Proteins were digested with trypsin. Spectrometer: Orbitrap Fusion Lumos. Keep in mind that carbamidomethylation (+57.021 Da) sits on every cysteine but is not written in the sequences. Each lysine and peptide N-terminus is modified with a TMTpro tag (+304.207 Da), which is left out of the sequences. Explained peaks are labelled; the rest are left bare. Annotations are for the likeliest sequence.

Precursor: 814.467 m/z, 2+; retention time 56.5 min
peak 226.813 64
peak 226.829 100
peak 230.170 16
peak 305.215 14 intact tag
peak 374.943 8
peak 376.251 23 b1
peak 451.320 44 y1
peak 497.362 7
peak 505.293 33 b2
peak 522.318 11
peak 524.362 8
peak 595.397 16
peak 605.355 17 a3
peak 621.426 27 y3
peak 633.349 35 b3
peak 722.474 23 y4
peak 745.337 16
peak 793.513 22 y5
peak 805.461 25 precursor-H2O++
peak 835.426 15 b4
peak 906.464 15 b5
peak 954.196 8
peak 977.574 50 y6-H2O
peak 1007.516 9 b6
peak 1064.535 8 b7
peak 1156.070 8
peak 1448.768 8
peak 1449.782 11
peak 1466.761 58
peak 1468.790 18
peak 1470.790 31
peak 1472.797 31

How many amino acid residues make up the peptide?
9 residues in total.

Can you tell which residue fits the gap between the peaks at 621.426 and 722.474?
The gap equals 101.048 and corresponds to threonine (T), which has a residue mass of 101.048.

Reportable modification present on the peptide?
Yes. To report: oxidation on W4.

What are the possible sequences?
AEQW[Oxidation]ATGLK
Chance of being right: 90%
Next best: none close

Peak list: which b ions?
b1, b2, b3, b4, b5, b6 and b7.

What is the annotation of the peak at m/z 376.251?
Peak m/z 376.251 -> b1: the first residue (A), charge 1+.

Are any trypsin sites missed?
It has none.